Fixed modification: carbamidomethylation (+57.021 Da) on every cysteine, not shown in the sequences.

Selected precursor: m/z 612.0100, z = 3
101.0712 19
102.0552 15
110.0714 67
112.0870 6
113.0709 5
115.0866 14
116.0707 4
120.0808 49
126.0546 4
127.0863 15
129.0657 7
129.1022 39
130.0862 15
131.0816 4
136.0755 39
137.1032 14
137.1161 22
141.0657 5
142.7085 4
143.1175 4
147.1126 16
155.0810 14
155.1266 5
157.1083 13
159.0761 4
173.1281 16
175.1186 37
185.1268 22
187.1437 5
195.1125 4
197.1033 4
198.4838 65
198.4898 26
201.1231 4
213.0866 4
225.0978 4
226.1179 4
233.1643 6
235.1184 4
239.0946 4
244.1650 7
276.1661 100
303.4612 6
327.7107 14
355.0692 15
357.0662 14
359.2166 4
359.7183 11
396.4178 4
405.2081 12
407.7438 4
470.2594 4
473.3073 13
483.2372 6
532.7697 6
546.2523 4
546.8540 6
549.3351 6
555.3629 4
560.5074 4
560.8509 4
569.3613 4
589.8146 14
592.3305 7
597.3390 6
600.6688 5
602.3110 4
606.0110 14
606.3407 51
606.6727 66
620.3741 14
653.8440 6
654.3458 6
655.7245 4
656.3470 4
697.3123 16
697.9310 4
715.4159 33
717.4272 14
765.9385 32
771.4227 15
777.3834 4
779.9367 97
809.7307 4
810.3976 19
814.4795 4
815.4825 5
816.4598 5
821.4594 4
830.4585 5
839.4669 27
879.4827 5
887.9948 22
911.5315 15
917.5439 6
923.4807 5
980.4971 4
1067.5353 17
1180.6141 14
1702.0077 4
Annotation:
ion	m/z
y1	175.12
y2	276.17
y3	405.21
y5	697.31
y6	810.40
y7	923.48
y8	980.50
y9	1067.54
y10	1180.61
y15^2	839.47
b6^2	327.71
b11^2	569.36
b13^2	715.42
b14^2	779.94
b15^2	830.46
y1-H2O	157.11
b2-NH3	197.10
b11-NH3^2	560.85
b14-NH3^2	771.42
b15-H2O^2	821.46
precursor-H2O^3	606.01
precursor-NH3^3	606.34
immonium E	102.06
immonium R-NH3	112.09
immonium Y	136.08
precursor-NH3^3+i	606.67
Leading candidate: RGGVKRISGLIYEETR [fairly confident, 90%]
Chemical formula: C79H136N26O24; Error: -7.6 ppm; Backbone bonds with an ion: 10 of 15; Source protein: Histone H4 (H4C1, P62805); Protein positions: 41-56; Protein's organism: Homo sapiens; Neutral mass: 1833.008 Da; Order not fixed by the main ion series: G2-R6, Y12-E13

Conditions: In terms of species, the sample is from Homo sapiens. The sample: strain: HEK293; material: cells; method: SILAC labelling; fraction: 03. The sample was digested using trypsin. Note that fragmentation was by HCD.